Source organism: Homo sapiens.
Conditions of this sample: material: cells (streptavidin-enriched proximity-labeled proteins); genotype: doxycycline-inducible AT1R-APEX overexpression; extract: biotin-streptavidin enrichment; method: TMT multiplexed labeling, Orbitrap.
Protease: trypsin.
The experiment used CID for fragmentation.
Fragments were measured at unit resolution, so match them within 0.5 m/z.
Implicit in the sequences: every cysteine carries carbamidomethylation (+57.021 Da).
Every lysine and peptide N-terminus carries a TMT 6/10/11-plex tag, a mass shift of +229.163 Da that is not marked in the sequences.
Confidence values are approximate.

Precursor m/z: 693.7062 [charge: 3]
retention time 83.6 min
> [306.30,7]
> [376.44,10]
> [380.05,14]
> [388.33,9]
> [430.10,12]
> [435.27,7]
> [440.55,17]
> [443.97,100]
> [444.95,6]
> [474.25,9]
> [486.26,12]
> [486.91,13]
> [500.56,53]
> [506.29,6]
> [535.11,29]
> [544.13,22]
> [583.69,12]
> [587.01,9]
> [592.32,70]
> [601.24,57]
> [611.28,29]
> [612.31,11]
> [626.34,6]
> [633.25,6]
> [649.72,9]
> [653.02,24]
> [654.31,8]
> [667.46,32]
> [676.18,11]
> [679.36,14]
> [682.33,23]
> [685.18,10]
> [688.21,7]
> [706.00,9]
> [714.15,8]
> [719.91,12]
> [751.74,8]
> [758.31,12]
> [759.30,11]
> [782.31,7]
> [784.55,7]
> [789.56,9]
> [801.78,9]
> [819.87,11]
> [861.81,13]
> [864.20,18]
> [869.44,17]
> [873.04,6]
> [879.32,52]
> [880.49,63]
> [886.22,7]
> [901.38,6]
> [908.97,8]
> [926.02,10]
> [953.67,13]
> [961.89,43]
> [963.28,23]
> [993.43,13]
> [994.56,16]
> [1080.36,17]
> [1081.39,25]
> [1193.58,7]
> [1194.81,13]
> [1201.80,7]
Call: PFHFQISNPEFAFLR
Confidence in the match: confident, 99%
Modifications: only the fixed ones; Chemical formula: C98[13C]4H144N23[15N]O23; Calculated mass: 2078.0941 Da; Backbone bonds with an ion: 11 of 14; Protein: 1-phosphatidylinositol 4,5-bisphosphate phosphodiesterase gamma-1 (PLCG1, P19174); Protein positions: 1144-1158; Observed mass: 2078.097 Da; Order not fixed by the main ion series: P1-F2, F13-R15
Annotated peaks: 435.27 (y3 +FLR); 506.29 (y4 +A); 782.31 (y6 +EF); 879.32 (y7 +P); 440.55 (y7^2); 993.43 (y8 +N); 1080.36 (y9 +S); 1193.58 (y10 +I); 474.25 (b2 +PF); 611.28 (b3 +H); 306.30 (b3^2); 758.31 (b4 +F); 886.22 (b5 +Q); 443.97 (b5^2); 500.56 (b6^2 +I); 544.13 (b7^2 +S); 601.24 (b8^2 +N); 649.72 (b9^2 +P); 714.15 (b10^2 +E); 612.31 (b3 iso1)